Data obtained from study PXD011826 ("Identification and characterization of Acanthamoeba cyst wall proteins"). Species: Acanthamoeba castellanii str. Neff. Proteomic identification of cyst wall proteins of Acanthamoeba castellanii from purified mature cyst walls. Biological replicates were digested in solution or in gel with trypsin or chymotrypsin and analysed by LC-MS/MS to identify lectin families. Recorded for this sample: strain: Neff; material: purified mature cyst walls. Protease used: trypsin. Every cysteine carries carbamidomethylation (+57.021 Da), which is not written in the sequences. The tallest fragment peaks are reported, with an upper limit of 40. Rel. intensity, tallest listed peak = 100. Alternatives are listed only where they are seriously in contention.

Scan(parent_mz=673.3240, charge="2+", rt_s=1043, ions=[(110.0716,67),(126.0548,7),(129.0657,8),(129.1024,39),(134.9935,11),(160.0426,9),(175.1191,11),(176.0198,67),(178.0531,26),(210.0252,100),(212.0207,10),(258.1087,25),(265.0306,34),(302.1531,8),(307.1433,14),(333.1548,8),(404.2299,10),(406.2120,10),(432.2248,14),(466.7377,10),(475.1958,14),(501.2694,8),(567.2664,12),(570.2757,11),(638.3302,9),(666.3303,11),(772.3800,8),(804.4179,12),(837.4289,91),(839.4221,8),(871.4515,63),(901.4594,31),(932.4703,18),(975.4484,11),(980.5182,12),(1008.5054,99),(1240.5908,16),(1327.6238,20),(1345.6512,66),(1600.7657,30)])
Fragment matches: 475.20 is y4+, 975.45 is y9+, 129.07 is b2+ +AG, 258.11 is b3+ +E, 772.38 is b8+, 871.45 is b9+ +V, 1008.51 is b10+ +H, 570.28 is b11++ +M, 1240.59 is b12+ +T, 980.52 is a10+, 110.07 is H immonium
Matches: {"AGELKDSAVHMTS": "confident, 99%"}
Elemental formula: C55H92N16O21S
Monoisotopic mass: 1344.6344 Da
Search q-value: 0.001
Stretches of unproven order: A1-G2, K5-A8